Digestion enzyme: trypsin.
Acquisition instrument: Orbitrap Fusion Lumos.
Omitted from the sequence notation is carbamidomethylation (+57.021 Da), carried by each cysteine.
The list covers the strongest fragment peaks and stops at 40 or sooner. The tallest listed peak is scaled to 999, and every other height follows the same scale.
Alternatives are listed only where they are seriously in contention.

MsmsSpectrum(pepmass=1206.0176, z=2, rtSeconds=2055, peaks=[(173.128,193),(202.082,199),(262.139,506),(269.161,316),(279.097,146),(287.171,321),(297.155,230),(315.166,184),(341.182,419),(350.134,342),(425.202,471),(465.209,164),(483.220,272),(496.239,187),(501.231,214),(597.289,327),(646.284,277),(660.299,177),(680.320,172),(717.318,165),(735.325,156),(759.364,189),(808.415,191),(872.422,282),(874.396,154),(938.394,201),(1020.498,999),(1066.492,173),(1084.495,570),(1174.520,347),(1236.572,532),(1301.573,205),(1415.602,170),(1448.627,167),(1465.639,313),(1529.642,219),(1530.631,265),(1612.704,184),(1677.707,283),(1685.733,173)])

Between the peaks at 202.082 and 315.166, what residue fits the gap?
The match is leucine or isoleucine (L/I): gap 113.084, residue mass 113.084.

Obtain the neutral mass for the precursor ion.
The calculation (m/z − 1.00728) × 2 returns 2410.021 Da.

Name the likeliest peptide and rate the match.
GGSIADYAFNDSEPDKM[Oxidation]TAYDK
Assignment confidence: confident

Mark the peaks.
m/z 262.139: y2
m/z 425.202: y3
m/z 496.239: y4
m/z 597.289: y5
m/z 872.422: y7
m/z 1084.495: y9
m/z 1415.602: y12
m/z 1529.642: y13
m/z 202.082: b3
m/z 315.166: b4
m/z 501.231: b6
m/z 735.325: b8
m/z 680.320: y6-64
m/z 808.415: y7-64
m/z 1020.498: y9-64
m/z 1066.492: y9-18
m/z 1236.572: y11-64
m/z 1465.639: y13-64
m/z 1612.704: y14-64
m/z 297.155: b4-18
m/z 483.220: b6-18
m/z 646.284: b7-18
m/z 717.318: b8-18
m/z 287.171: a4
m/z 279.097: int. DY
m/z 341.182: int. PDK
m/z 350.134: int. ADY
m/z 660.299: int. PDKM[Oxidation]TA

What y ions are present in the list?
y2, y3, y4, y5, y7, y9, y12 and y13.

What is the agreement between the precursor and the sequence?
m/z calculated: 1206.0208. Resulting error: -2.7 ppm.